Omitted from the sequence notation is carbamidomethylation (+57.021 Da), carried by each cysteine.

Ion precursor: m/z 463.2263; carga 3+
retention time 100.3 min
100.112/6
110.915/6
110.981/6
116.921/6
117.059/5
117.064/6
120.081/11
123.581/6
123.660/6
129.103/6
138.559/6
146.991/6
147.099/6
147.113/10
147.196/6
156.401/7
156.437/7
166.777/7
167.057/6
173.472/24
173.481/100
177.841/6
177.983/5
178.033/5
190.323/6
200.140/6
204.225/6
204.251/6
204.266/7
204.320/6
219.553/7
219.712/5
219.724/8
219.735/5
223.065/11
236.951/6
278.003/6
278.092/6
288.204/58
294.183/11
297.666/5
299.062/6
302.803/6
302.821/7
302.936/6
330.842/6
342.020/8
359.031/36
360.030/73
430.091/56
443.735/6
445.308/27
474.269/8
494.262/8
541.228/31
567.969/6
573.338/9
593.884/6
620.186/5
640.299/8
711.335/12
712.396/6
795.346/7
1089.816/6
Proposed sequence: NIHDWEVEAFK
Posterior probability: 90%
Elemental formula: C64H90N16O19; Monoisotopic mass: 1386.6568 Da; Error: +0.2 ppm; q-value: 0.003; From protein: Phosphoenolpyruvate synthase (DVU_1833, Q72B07); Location: 896-906; Organism: Nitratidesulfovibrio vulgaris; Precursor neutral mass: 1386.657 Da
Matched peaks: 147.113 is y1, 294.183 is y2, 494.262 is y4, 795.346 is b6, 129.103 is y1-H2O, 200.140 is a2, 120.081 is imm(F)

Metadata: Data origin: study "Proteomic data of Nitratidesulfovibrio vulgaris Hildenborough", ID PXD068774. The biological source of the sample is Nitratidesulfovibrio vulgaris str. Hildenborough. Sample details: strain: Hildenborough DSM 644; material: whole cell pellet; treatment: no sulfamethoxazole; dose: 0 µM; medium: hydrogen, acetate, sulfate; time: day 31, late stationary phase; extract: tryptic digest of crude extract. The proteins were cleaved with trypsin. Instrument = Orbitrap Fusion; fragmentation = HCD.